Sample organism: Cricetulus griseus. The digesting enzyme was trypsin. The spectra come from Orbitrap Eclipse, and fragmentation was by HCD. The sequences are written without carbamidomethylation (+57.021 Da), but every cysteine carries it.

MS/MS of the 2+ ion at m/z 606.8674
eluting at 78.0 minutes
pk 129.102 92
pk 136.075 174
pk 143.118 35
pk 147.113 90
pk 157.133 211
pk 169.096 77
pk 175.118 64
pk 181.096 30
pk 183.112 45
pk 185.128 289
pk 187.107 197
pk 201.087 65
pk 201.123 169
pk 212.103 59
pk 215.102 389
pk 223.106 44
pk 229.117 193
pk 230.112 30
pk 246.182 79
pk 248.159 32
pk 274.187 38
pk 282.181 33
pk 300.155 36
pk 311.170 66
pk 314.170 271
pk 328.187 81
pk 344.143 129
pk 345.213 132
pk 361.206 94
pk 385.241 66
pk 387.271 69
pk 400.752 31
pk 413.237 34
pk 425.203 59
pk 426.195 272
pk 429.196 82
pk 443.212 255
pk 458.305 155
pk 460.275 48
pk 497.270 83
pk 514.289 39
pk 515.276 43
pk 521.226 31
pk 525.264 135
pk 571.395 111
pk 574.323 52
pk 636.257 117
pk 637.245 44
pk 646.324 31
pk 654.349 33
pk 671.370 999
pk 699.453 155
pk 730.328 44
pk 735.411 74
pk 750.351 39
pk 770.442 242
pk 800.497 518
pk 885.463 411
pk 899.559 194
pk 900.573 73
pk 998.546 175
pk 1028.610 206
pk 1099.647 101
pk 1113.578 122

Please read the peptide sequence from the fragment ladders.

Given a precursor m/z of 606.8674 and a charge of 2+, the neutral mass equals 1211.720 Da.

y-ion series, C-terminus onward, starting at 19.018 (water plus a proton):
y1 175.118: +156.100 = R
y2 274.187: +99.069 = V
y3 387.271: +113.084 = L/I
y4 458.305: +71.034 = A
y5 571.395: +113.090 = L/I
y6 699.453: +128.058 = Q
y7 800.497: +101.044 = T
y8 899.559: +99.062 = V
y9 1028.610: +129.051 = E
y10 1099.647: +71.037 = A
MH+ - last y ion: 113.08 = L/I

b series read N-terminus first; origin at a proton (1.007):
b2 185.128: +184.121 = a gap (could be A + L/I, in either order)
b3 314.170: +129.042 = E
b4 413.237: +99.067 = V
b5 514.289: +101.052 = T

The matching peptide is LAEVTQIAIVR; 1211.724 Da is its calculated mass. The masses do not tell L from I, so that choice is not read from the ladders.

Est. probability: 99%
Peak annotations:
| m/z | ion |
|---|---|
| 157.13 | a2 |
| 175.12 | y1 |
| 185.13 | b2 |
| 274.19 | y2 |
| 300.16 | internal AEV |
| 314.17 | b3 |
| 385.24 | a4 |
| 387.27 | y3 |
| 400.75 | y7++ |
| 413.24 | b4 |
| 458.31 | y4 |
| 514.29 | b5 |
| 571.40 | y5 |
| 699.45 | y6 |
| 800.50 | y7 |
| 899.56 | y8 |
| 1028.61 | y9 |
| 1099.65 | y10 |
Further peaks fit a co-eluting peptide: VDIDVPNVDVK, charge 2, m/z 606.83; its peaks: y1 147.11, b2 215.10, y2 246.18, b3 328.19, y3 361.21, b4 443.21, y4 460.28, y6 671.37, y7 770.44, y8 885.46, y9 998.55, y10 1113.58